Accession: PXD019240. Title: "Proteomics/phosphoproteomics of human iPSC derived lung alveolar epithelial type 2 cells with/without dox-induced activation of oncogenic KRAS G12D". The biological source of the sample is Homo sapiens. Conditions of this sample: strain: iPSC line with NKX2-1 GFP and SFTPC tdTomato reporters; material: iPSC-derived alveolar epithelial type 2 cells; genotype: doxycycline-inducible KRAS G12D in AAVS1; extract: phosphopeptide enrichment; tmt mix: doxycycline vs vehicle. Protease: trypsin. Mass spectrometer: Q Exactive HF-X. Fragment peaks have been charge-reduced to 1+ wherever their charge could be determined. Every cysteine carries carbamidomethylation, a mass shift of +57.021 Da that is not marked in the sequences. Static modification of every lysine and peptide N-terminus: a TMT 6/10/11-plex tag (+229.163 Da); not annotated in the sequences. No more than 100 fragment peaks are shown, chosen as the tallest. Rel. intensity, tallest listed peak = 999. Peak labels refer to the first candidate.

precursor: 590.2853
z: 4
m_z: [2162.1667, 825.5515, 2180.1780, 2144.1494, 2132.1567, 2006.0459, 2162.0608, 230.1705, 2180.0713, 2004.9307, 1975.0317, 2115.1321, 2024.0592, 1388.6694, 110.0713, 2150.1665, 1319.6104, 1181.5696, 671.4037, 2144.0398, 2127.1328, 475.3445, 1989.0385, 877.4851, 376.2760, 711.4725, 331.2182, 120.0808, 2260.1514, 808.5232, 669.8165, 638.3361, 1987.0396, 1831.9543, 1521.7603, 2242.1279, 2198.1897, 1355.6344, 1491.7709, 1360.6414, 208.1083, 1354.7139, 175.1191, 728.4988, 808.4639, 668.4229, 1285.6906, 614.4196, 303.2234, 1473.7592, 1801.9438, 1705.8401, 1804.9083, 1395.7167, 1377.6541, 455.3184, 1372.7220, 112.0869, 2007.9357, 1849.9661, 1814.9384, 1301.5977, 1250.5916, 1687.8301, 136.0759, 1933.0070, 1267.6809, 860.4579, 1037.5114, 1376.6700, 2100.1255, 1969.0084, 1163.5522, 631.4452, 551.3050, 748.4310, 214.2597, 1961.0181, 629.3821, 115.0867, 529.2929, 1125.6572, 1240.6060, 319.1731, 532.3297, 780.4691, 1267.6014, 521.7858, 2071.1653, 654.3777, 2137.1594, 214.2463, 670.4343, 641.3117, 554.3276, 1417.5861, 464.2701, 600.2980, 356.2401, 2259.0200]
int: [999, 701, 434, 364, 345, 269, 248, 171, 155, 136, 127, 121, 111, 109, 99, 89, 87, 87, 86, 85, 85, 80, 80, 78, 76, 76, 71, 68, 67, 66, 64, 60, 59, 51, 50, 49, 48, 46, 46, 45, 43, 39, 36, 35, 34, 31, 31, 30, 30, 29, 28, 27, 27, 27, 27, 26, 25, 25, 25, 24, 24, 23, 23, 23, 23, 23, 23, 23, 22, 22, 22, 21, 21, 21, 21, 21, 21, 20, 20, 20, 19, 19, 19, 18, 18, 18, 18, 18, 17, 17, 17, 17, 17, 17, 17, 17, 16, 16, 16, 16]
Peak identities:
y1	376.28
y2	475.34
y3	631.45
y4	728.50
y5	825.55
b1	331.22
b4	671.40
b5	808.46
y3-NH3	614.42
y4-NH3	711.47
y4-NH3 2+	356.24
y5-NH3	808.52
y9-H3PO4	1125.66
y10-H3PO4	1285.69
b4-NH3	654.38
b6-H3PO4	877.49
b7-H3PO4	1037.51
b9-H3PO4	1181.57
a1	303.22
a5	780.47
H immonium	110.07
R-NH3 immonium	112.09
whole tag	230.17
Putative peptide: TPSRHS(ph)CSGSS(ph)PPRVK
Confidence in the match: 0.75
Next best: TPSRHS(ph)CSGS(ph)SPPRVK (0.15); TPSRHS(ph)CS(ph)GSSPPRVK (0.05)
Protein match: Serine/arginine repetitive matrix protein 2 (SRRM2, Q9UQ35)
Organism: Homo sapiens
Measured neutral mass: 2357.112 Da